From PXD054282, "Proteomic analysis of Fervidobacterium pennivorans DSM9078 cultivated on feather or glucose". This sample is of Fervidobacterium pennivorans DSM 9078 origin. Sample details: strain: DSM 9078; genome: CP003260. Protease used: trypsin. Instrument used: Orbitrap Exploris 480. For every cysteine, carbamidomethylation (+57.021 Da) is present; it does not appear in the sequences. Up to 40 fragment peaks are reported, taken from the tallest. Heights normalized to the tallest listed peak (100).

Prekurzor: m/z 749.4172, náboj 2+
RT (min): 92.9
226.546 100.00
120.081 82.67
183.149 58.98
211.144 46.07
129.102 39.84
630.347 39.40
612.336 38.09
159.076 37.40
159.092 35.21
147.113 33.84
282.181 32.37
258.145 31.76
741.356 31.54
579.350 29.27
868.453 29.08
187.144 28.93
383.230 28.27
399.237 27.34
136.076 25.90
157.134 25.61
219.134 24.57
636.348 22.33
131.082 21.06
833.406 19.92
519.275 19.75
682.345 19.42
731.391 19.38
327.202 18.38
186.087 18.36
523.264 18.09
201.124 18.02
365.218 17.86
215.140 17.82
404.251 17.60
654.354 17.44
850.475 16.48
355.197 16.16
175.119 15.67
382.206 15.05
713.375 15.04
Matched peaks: y2 +TV 219.13, y7 630.35, y8 +T 731.39, b3 +AGG 186.09, b9 654.35, y2-H2O 201.12, y3-H2O 258.15, y7-H2O 612.34, b8-H2O 523.26, b9-H2O 636.35, b11-H2O 850.48, int PTGV 355.20
Candidates, best first: {"AGGAGLGGILTPTGVGTV": 0.90}
Calculated mass: 1496.8199 Da; Precursor error: -0.0 ppm; Taxon: Fervidobacterium pennivorans; Order not shown by the fragments: A1-G3, A4-I9, P12-G16, T17-V18